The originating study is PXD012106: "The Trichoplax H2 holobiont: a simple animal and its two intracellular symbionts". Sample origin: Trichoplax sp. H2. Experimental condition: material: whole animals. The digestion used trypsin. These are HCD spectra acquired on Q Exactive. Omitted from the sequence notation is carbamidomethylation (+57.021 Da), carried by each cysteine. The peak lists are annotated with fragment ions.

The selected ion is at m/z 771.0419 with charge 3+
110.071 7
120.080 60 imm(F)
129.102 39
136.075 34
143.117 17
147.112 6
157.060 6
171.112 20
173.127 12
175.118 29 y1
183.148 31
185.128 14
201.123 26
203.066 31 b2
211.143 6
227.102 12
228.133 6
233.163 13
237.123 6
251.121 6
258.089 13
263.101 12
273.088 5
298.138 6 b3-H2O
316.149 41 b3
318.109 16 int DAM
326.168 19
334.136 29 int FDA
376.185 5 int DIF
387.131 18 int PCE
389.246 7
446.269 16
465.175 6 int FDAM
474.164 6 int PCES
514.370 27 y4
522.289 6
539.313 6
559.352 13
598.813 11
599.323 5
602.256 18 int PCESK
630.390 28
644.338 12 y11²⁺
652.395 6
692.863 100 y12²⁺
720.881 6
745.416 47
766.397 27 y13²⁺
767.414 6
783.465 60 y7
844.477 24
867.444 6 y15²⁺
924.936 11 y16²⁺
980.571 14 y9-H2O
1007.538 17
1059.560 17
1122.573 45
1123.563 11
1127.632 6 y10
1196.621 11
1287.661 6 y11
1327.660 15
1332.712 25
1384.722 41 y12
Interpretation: SDIFDAMFPCESKPGDIIIR - very strong
Molecular formula: C102H159N25O32S2; Order not fixed by the main ion series: S1-D2, A6-M7, E11-K13, P14-D16